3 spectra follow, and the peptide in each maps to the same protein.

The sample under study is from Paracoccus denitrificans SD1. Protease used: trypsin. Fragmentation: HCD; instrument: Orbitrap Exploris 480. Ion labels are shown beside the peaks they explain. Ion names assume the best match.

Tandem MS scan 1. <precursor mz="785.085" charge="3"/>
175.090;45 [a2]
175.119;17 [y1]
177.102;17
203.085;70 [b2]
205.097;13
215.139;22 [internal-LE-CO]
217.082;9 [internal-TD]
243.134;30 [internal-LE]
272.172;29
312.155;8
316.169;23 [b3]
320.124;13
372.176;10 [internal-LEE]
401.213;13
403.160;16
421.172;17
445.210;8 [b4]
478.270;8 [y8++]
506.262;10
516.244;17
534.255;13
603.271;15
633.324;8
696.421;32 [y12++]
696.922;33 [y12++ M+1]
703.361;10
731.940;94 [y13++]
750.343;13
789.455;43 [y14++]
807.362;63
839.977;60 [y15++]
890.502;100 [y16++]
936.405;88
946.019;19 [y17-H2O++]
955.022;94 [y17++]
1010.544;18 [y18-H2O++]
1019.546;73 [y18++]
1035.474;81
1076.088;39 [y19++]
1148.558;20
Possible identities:
- AMLEETTDAPILIGRPEVIER: 99%

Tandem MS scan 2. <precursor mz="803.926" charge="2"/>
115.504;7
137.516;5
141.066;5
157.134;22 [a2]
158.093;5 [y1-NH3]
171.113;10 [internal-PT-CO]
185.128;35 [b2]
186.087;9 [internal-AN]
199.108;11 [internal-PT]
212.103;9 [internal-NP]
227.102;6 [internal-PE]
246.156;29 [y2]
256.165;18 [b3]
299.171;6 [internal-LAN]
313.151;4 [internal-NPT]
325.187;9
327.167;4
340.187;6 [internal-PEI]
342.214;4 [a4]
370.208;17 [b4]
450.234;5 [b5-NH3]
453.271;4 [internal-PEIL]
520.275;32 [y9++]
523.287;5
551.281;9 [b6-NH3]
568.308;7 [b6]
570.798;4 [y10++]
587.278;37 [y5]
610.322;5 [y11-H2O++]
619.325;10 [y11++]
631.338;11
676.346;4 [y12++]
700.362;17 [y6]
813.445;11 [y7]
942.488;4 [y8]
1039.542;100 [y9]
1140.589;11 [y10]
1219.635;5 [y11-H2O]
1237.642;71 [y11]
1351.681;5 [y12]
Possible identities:
- ALANPTPEILPEDAR: 99%

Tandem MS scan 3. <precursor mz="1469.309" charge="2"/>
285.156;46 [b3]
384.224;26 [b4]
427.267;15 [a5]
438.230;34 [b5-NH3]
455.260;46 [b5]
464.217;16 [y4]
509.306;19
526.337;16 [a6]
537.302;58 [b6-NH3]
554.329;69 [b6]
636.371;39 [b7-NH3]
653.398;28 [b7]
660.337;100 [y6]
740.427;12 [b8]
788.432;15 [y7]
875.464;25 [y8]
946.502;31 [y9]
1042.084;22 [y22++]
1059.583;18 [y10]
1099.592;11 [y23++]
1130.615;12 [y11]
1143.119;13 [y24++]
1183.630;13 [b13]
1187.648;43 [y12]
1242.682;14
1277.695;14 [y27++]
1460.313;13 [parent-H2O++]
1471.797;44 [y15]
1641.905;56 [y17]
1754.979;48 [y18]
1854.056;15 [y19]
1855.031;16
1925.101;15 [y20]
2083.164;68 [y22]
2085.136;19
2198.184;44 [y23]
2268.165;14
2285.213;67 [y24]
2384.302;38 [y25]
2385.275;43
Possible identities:
- GNLVAVVSN[Deamidated]GTAVLGLGNIGALASKPVMEGK: 99%

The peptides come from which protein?
Malate dehydrogenase (Oxaloacetate-decarboxylating) (NADP(+))., Phosphate acetyltransferase (Pden_2224, A1B472).

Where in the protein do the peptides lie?
GNLVAVVSNGTAVLGLGNIGALASKPVMEGK (68-98), ALANPTPEILPEDAR (288-302), AMLEETTDAPILIGRPEVIER (464-484).

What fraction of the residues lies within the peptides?
Coverage = 67/759 residues = 9%.